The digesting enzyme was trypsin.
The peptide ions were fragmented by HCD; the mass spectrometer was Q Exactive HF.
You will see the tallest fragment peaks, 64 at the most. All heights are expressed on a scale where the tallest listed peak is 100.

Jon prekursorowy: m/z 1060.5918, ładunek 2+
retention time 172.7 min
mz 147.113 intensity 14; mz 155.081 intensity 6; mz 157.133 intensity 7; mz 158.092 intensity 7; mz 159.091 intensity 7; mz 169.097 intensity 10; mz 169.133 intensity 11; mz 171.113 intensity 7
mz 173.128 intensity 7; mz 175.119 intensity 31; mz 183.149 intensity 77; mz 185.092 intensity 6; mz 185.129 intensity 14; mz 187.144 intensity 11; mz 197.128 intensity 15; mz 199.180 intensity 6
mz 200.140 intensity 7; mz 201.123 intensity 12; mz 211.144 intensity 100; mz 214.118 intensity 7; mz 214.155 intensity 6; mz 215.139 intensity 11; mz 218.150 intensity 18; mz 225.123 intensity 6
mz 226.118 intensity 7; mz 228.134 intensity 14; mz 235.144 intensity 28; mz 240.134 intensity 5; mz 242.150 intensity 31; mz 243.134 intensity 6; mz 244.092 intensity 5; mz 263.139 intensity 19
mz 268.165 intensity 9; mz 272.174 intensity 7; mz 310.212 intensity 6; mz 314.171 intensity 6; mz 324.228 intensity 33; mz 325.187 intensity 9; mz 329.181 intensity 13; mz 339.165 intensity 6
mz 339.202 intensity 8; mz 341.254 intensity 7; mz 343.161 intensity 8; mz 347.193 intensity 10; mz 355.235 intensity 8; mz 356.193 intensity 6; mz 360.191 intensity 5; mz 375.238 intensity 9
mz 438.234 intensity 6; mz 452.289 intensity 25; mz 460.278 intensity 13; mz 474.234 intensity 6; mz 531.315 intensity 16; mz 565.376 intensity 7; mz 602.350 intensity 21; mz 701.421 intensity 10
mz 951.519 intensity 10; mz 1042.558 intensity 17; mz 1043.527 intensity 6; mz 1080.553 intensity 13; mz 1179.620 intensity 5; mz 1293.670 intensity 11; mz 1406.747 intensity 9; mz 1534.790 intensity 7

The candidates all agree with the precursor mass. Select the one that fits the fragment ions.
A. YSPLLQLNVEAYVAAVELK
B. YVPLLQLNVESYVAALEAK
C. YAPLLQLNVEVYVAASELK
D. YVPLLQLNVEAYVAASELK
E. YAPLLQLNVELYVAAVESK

Answer: B
The b and y ion matches total 1 for A, 14 for B, 1 for C, 9 for D and 1 for E.

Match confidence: 99%
Peak annotations:
y1: 147.113
y2-H2O: 200.140
y2-NH3: 201.123
y2: 218.150
a2: 235.144
int. VAA: 242.150
b2: 263.139
int. VPL: 310.212
int. ALE: 314.171
int. PLL: 324.228
y3-H2O: 329.181
int. NVE: 343.161
y3: 347.193
int. LLQ: 355.235
int. QLN: 356.193
b3: 360.191
int. PLLQ: 452.289
y4: 460.278
y5: 531.315
y6: 602.350
y7: 701.421
y9: 951.519
y10: 1080.553
y11: 1179.620
y12: 1293.670
y13: 1406.747